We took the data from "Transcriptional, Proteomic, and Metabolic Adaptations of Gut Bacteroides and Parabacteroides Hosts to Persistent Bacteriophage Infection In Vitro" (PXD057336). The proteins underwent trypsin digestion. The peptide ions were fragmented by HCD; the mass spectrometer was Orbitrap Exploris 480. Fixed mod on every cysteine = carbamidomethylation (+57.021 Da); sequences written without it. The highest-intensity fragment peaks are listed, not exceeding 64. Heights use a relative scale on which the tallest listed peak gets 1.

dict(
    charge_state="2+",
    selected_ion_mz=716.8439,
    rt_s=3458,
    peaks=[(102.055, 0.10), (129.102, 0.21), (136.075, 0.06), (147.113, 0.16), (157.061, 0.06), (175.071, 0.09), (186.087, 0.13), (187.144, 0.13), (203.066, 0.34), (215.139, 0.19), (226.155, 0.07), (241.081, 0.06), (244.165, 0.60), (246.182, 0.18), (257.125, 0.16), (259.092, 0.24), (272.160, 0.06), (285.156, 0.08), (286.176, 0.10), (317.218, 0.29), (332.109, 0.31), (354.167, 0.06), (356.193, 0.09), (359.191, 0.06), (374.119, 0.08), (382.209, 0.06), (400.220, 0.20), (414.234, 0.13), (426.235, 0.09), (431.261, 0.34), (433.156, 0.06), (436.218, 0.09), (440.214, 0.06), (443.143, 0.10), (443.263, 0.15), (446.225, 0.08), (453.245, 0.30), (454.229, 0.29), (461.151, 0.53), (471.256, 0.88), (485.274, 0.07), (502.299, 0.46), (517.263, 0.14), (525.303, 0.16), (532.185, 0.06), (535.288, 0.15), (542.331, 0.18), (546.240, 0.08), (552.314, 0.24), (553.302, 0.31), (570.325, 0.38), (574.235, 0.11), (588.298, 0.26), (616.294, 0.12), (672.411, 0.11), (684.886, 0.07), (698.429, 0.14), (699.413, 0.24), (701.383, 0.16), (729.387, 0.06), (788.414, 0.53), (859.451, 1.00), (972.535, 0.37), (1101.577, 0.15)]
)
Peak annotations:
mz,ion
147.113,y1
244.165,y2
359.191,y3
446.225,y4
517.263,y5
588.298,y6
701.383,y7
788.414,y8
859.451,y9
972.535,y10
1101.577,y11
203.066,b2
332.109,b3
461.151,b4
574.235,b5
129.102,y1-H2O
226.155,y2-H2O
443.143,b4-H2O
175.071,a2
433.156,a4
546.240,a5
272.160,int(IAS)
374.119,int(DEE)
102.055,Imm-E
Peptide: SDEEIASLAASDPK (high, 99%)
Chemical formula: C59H97N15O26
Precursor error: +0.2 ppm
Intensity explained: 44%
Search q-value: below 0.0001
Precursor neutral mass: 1431.673 Da